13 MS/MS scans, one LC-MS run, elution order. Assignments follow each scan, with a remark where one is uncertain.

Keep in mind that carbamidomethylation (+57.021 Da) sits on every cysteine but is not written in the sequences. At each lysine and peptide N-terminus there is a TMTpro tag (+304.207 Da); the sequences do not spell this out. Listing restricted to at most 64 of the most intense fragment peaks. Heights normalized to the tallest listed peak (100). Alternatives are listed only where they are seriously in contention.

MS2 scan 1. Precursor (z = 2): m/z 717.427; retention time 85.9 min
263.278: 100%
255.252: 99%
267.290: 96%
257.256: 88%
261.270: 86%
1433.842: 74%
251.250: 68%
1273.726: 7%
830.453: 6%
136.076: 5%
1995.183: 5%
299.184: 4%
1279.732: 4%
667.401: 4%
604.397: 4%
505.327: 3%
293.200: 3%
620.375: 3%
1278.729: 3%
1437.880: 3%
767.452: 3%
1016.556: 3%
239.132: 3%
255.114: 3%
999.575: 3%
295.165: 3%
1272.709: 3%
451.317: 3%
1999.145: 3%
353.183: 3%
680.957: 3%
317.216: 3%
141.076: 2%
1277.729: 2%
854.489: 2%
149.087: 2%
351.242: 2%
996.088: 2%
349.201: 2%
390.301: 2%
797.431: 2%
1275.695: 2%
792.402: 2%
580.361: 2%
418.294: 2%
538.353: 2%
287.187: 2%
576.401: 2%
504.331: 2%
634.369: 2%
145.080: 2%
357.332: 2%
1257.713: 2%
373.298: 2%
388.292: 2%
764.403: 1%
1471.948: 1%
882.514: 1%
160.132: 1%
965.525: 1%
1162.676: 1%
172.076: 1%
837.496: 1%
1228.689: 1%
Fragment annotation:
451.32 → y1 +K
580.36 → y2 +E
667.40 → y3 +S
830.45 → y4 +Y
1016.56 → y6 +SV
418.29 → b1 +I
505.33 → b2 +S
604.40 → b3 +V
767.45 → b4 +Y
854.49 → b5 +S
965.53 → b6-H2O
390.30 → a1
576.40 → a3
1433.84 → prec
136.08 → imm(Y)
Candidate: ISVYSEK - 75% / other - 25%
Neutral mass: 1432.839 Da

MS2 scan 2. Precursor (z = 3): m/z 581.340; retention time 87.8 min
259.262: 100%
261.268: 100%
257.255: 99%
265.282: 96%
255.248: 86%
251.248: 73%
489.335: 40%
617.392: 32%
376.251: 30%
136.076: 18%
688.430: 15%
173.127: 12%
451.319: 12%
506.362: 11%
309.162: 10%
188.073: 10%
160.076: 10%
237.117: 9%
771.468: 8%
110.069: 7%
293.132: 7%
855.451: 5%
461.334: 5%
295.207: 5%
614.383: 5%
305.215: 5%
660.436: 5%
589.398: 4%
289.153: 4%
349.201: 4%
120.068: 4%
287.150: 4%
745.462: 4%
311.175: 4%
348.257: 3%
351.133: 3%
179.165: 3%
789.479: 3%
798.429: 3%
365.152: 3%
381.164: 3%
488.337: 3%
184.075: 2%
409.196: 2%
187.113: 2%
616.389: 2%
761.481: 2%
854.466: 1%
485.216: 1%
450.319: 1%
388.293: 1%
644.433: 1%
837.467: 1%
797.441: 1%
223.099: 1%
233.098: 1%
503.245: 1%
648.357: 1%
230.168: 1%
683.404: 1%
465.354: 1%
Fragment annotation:
451.32 → y1 +K
614.38 → y2 +Y
683.40 → y3 +S[Dehydrated]
797.44 → y4 +N
854.47 → y5 +G
376.25 → b1 +A
489.34 → b2 +L
617.39 → b3 +Q
688.43 → b4 +A
789.48 → b5 +T
771.47 → b5-H2O
348.26 → a1
589.40 → a3
660.44 → a4
761.48 → a5
136.08 → imm(Y)
305.22 → cleaved tag
Candidate: ALQATVGNS[Dehydrated]YK - 60% / ALQAT[Dehydrated]VGNSYK - 25% / other - 15%
Localization is not certain.
Neutral mass: 1740.998 Da

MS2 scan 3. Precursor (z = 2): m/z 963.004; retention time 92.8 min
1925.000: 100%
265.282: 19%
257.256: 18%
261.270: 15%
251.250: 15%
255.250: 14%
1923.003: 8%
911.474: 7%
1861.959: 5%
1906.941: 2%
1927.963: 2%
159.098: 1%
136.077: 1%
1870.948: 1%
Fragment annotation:
1925.00 → prec
136.08 → imm(Y)
Candidate: QAGAGYWGEYSK - 60% / other - 40%
Neutral mass: 1923.993 Da

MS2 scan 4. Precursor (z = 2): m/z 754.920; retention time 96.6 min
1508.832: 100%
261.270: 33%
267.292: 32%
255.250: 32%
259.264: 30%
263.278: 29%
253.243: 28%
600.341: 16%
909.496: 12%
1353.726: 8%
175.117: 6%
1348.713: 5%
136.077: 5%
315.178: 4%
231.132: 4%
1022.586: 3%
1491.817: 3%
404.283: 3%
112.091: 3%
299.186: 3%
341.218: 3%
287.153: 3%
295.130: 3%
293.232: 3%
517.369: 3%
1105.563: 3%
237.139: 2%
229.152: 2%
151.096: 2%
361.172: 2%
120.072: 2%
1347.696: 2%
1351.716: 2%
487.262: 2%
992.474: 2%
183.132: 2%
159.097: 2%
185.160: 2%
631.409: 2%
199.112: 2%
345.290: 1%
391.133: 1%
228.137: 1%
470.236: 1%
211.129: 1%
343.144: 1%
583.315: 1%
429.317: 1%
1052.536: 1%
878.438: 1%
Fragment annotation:
175.12 → y1 +R
487.26 → y4 +PTN
600.34 → y5 +L
878.44 → y7 +YD
992.47 → y8 +N
1105.56 → y9 +I
404.28 → b1 +V
517.37 → b2 +I
631.41 → b3 +N
909.50 → b5 +YD
1022.59 → b6 +L
470.24 → y4-NH3
583.32 → y5-NH3
1508.83 → prec
136.08 → imm(Y)
Candidate: VINYDLPTNR - 90%
Calculated mass: 1507.8319 Da
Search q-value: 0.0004
Neutral mass: 1507.825 Da
Specificity: one end was not made by the enzyme

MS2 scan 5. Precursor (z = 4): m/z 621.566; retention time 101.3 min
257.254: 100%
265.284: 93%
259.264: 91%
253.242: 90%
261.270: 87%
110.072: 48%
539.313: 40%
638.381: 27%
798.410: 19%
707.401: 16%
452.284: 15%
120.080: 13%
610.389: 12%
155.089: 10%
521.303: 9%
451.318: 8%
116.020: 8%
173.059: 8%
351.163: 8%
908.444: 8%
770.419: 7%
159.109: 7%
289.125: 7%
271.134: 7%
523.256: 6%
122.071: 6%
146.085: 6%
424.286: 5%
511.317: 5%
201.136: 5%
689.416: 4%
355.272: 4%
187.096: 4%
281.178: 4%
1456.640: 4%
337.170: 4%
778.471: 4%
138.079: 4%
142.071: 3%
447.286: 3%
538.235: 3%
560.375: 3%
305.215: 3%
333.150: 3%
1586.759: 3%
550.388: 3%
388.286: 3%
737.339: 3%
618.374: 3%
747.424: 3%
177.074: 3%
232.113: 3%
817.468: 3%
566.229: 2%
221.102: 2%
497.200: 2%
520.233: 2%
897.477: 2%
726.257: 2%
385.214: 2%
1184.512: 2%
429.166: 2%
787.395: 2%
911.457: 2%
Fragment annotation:
451.32 → y1 +K
908.44 → y5
523.26 → y6^2 +H
737.34 → y10^2
1586.76 → y11 +L
452.28 → b1 +F
539.31 → b2 +S
638.38 → b3 +V
798.41 → b4 +C
897.48 → b5 +V
1456.64 → y10-NH3
521.30 → b2-H2O
424.29 → a1
511.32 → a2
610.39 → a3
770.42 → a4
110.07 → imm(H)
120.08 → imm(F)
305.22 → cleaved tag
Candidate: FSVCVLGDQQHCD[Dehydrated]EAK - 50% / FSVCVLGDQQHCDE[Dehydrated]AK - 35%
Localization is not certain.
Neutral mass: 2482.235 Da

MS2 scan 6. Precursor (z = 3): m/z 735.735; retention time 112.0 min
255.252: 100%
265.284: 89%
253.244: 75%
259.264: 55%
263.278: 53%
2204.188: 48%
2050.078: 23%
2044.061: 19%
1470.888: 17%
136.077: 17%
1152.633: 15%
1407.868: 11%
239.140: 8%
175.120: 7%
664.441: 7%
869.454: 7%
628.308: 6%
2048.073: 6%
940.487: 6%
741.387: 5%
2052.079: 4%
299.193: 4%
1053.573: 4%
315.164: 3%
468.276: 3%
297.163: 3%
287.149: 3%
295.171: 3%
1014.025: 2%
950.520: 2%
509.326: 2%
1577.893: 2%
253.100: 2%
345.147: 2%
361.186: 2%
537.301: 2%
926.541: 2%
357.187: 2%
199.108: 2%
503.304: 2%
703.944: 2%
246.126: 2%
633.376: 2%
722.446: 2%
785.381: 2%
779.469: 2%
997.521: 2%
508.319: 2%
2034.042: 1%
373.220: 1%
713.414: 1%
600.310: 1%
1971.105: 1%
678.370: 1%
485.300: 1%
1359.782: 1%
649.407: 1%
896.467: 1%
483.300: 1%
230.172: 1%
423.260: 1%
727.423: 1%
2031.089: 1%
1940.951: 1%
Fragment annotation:
175.12 → y1 +R
664.44 → y3 +GK
779.47 → y4 +D
926.54 → y5 +F
1152.63 → y7 +PE
1577.89 → y11
468.28 → b1 +Y
628.31 → b2 +C
741.39 → b3 +I
869.45 → b4 +Q
940.49 → b5 +A
1053.57 → b6 +L
2031.09 → b12
600.31 → a2
136.08 → imm(Y)
Candidate: YCIQALPEFDGKR - 90%
Calculated mass: 2204.1909 Da
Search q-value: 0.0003
Neutral mass: 2204.183 Da
Specificity: one end was not made by the enzyme

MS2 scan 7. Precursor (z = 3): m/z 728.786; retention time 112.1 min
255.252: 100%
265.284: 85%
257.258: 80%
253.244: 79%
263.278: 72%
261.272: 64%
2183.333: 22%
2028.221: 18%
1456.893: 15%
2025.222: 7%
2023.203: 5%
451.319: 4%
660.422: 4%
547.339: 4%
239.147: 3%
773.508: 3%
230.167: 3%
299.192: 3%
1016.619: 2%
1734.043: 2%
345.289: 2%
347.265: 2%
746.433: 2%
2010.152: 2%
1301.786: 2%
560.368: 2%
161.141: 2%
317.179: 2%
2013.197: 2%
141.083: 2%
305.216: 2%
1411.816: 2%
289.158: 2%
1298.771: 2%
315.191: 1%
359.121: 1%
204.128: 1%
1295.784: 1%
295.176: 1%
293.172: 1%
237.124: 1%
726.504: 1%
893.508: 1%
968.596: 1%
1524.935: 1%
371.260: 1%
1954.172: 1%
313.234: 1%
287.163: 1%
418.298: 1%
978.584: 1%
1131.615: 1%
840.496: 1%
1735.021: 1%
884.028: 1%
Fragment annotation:
451.32 → y1 +K
1411.82 → y7
1524.94 → y8 +I
884.03 → y10^2 +EI
418.30 → b1 +L
547.34 → b2 +E
660.42 → b3 +I
773.51 → b4 +I
1131.62 → b7 +NED
1734.04 → b10 +VAK
305.22 → cleaved tag
Candidate: LEIINEDVAKK - 70% / other - 30%
Neutral mass: 2183.336 Da

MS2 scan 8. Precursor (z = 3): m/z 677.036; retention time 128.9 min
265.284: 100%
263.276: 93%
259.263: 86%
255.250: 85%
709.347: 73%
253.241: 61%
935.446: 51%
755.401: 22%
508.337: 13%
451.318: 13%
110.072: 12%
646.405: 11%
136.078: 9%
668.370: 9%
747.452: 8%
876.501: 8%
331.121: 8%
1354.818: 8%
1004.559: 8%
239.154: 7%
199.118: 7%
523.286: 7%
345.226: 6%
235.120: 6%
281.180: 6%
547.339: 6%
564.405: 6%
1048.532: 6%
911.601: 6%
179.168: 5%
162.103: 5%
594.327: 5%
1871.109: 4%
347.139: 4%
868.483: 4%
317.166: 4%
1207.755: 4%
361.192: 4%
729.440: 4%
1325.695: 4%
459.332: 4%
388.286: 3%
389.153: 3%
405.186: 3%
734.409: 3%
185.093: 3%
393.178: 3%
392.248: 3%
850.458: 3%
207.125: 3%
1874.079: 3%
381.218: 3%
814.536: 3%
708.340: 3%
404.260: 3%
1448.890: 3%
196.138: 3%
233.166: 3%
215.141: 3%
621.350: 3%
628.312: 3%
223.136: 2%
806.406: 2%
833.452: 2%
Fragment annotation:
451.32 → y1 +K
508.34 → y2 +G
668.37 → y3 +C
755.40 → y4 +S
868.48 → y5 +L
392.25 → b1 +S
523.29 → b2 +M
594.33 → b3 +A
709.35 → b4 +D
806.41 → b5 +P
935.45 → b6 +E
1048.53 → b7 +L
Candidate: SMADPELLLSCGK - 99%
Calculated mass: 2028.0881 Da
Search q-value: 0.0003
Neutral mass: 2028.086 Da
Specificity: one end was not made by the enzyme

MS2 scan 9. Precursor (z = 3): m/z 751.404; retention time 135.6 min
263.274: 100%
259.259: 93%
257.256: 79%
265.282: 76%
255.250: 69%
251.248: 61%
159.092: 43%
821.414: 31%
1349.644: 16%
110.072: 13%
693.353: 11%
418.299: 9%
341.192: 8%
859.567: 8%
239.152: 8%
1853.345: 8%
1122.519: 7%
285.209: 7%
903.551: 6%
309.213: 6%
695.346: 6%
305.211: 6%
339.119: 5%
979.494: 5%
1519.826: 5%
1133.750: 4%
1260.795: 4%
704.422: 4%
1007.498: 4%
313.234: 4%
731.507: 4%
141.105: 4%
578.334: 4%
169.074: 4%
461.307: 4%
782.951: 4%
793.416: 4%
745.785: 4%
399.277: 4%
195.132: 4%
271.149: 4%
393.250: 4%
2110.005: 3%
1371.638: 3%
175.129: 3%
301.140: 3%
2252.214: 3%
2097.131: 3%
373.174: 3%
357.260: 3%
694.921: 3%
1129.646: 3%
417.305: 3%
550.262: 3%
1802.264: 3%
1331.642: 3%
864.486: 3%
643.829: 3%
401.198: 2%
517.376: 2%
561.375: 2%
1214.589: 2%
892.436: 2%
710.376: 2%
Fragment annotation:
903.55 → y6
418.30 → b1 +I
578.33 → b2 +C
693.35 → b3 +D
821.41 → b4 +Q
1007.50 → b5 +W
1122.52 → b6 +D
1349.64 → b8 +NL
1331.64 → b8-H2O
793.42 → a4
979.49 → a5
159.09 → imm(W)
Candidate: ICDQWDNLGALT[Dehydrated]QK - 65% / other - 35%
Neutral mass: 2251.190 Da

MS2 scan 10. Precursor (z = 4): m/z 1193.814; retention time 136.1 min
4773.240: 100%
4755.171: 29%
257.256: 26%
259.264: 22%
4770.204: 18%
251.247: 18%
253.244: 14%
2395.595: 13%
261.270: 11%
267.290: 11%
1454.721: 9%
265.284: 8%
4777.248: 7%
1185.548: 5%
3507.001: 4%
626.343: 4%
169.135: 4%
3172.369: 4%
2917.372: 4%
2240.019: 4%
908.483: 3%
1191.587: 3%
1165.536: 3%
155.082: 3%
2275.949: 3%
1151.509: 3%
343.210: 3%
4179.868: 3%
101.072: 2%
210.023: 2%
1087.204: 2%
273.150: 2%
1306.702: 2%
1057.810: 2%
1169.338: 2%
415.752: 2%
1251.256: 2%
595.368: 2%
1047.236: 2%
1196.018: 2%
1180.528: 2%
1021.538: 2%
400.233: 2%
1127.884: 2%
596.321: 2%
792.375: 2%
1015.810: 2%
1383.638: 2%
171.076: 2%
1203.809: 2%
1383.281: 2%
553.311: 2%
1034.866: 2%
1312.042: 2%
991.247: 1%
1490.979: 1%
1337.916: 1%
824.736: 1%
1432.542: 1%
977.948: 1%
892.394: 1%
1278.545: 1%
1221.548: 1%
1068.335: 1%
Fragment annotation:
595.37 → y3 +SGK
626.34 → b3 +SAY
908.48 → b6 +PGQ
1454.72 → b11
553.31 → y8-H2O^2
101.07 → imm(Q)
Candidate: SAYPGQITSNMFCAGYLEGGKDSCQGDSGGP[Oxidation]VVCSGK as its M+2 isotope - 25% / SAYPGQITSN[Deamidated]M[Oxidation]FCAGYLEGGKDSCQGDSGGPVVCSGK as its M+1 isotope - 20% / SAYPGQITSNM[Oxidation]FCAGYLEGGKDSCQGDSGGPVVCSGK as its M+2 isotope - 10% / SAYPGQITSNM[Oxidation]FCAGYLEGGKDSCQ[Deamidated]GDSGGPVVCSGK as its M+1 isotope - 5% / other - 40%
Neutral mass: 4771.227 Da (M+2 peak)

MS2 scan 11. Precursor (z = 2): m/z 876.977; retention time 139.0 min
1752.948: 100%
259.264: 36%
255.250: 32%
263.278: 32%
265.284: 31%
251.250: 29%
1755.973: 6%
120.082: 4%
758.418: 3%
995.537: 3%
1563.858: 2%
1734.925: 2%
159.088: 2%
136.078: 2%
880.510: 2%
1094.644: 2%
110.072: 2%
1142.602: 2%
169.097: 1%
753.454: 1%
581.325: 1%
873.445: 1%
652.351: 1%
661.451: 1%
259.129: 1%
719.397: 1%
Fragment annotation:
758.42 → y3 +FCK
873.45 → y4 +D
581.33 → b2 +FE
880.51 → b5 +SLV
995.54 → b6 +D
1142.60 → b7 +F
1752.95 → prec
120.08 → imm(F)
Candidate: FESLVDFCK - 80% / other - 20%
Neutral mass: 1751.939 Da

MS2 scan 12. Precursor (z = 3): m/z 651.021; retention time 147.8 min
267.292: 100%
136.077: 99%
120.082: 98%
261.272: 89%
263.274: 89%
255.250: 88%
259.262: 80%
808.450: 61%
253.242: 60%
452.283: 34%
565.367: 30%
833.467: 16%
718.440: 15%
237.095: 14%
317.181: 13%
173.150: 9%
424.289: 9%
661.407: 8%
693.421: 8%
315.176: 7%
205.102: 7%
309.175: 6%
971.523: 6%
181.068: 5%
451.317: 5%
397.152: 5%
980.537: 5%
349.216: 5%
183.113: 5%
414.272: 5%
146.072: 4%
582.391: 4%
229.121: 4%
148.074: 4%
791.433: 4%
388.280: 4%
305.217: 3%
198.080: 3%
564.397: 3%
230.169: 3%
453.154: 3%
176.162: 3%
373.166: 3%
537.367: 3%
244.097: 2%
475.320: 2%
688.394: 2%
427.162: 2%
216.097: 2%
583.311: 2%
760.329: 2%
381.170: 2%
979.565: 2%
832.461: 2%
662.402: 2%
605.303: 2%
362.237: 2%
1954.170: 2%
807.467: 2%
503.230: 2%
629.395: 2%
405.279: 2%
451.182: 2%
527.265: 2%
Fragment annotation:
451.32 → y1 +K
564.40 → y2 +L
718.44 → y4 +GN[Ammonia-loss]
833.47 → y5 +D
980.54 → y6 +F
452.28 → b1 +F
565.37 → b2 +L
693.42 → b3 +Q
808.45 → b4 +D
971.52 → b5 +Y
791.43 → b4-NH3
424.29 → a1
537.37 → a2
120.08 → imm(F)
136.08 → imm(Y)
Candidate: FLQDYFDGN[Ammonia-loss]LK - 75% / other - 25%
Neutral mass: 1950.041 Da

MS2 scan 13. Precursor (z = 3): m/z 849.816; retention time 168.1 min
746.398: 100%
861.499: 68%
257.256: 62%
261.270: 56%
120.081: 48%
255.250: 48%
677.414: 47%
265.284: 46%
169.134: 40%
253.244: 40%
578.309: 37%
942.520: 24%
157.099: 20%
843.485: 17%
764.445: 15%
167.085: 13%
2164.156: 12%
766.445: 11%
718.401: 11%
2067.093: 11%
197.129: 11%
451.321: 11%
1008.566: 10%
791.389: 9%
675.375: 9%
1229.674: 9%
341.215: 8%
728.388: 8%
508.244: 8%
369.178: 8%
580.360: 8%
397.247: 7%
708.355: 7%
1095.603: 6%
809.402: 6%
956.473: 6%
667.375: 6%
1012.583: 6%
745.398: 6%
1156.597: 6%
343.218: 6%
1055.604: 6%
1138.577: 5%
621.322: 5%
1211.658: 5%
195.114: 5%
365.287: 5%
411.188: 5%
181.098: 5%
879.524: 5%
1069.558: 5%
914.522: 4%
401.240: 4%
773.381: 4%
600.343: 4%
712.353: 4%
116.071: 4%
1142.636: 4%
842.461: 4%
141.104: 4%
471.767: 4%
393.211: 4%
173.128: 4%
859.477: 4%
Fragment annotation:
600.34 → y5
842.46 → y7 +LE
1012.58 → y9 +GL
667.38 → b4
766.45 → b5 +V
879.52 → b6 +L
712.35 → y6-NH3
861.50 → b6-H2O
843.49 → prec-NH3^3
Candidate: YAAGVLAQENLVGLLEPINTR as its M+2 isotope - 30% / KNTNPLNPCYREK as its M+1 isotope - 5% / other - 65%
More than one peptide fits the precursor and some of the fragments.
Neutral mass: 2546.426 Da (M+2 peak)

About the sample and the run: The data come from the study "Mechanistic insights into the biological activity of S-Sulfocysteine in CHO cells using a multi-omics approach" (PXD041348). The sample under study is from Cricetulus griseus. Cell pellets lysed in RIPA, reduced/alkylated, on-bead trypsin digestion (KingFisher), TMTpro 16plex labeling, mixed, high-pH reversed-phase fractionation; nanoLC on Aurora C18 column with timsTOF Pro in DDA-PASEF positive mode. The protease here was trypsin. Acquisition instrument: timsTOF Pro.